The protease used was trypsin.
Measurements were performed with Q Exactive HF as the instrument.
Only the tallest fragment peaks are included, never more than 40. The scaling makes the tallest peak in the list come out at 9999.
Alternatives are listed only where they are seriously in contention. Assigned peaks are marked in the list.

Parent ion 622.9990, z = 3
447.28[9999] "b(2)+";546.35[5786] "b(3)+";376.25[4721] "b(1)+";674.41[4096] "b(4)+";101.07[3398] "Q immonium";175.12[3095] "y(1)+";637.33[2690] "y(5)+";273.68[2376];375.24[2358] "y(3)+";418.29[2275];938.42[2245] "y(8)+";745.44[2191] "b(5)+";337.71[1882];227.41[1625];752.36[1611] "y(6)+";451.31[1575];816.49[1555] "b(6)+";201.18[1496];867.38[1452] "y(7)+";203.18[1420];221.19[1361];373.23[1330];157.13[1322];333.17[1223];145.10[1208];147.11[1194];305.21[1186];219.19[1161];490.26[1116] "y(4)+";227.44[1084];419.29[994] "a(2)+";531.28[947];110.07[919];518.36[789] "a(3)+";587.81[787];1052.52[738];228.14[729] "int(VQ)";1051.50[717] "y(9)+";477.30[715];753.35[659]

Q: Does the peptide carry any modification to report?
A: Yes. Modification entry: an iTRAQ 8-plex tag on the N-terminus.

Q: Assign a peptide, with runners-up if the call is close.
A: [+304.2054]-AAVQAALADDFDTVR (99%)

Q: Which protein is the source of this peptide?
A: tRNA synthetases class I catalytic domain-containing protein (A0A8C2NWR4), residues 479 to 493 (not unique: other genes encoding it, 1).

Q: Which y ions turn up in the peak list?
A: y1, y3, y4, y5, y6, y7, y8 and y9.